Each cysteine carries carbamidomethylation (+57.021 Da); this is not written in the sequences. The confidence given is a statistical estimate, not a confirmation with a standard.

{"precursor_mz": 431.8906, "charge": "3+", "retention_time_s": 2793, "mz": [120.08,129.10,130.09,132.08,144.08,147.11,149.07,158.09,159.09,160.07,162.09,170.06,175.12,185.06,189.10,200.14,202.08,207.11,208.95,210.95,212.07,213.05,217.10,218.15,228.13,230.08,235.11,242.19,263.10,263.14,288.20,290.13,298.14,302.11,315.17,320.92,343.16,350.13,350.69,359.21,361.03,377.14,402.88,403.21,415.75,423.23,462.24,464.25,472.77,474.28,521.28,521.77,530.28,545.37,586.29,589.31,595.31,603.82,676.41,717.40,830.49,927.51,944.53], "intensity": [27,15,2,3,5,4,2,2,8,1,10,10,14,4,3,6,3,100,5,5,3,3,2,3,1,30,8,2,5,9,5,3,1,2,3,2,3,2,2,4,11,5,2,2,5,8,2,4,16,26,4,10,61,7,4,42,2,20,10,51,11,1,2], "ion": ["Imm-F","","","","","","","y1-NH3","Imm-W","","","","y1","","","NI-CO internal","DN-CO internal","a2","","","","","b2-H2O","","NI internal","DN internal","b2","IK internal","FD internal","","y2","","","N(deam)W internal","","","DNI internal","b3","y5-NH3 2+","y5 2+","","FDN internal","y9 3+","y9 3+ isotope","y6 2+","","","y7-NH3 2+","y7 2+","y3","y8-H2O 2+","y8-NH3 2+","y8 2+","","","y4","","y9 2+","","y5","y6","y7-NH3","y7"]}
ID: SFDNIKN(deam)WIR, 99%
Modified residues: deamidation on N7
Chemical formula: C59H88N16O17
Calculated mass: 1292.6513 Da
Mass error: -1.1 ppm
Intensity explained: 78%
Cleavages seen: 9 of 9
Species: Homo sapiens
Precursor neutral mass: 1292.650 Da

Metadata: In terms of species, the sample is from Homo sapiens. Enzymatic digestion was performed using trypsin. Peptide fragmentation: HCD.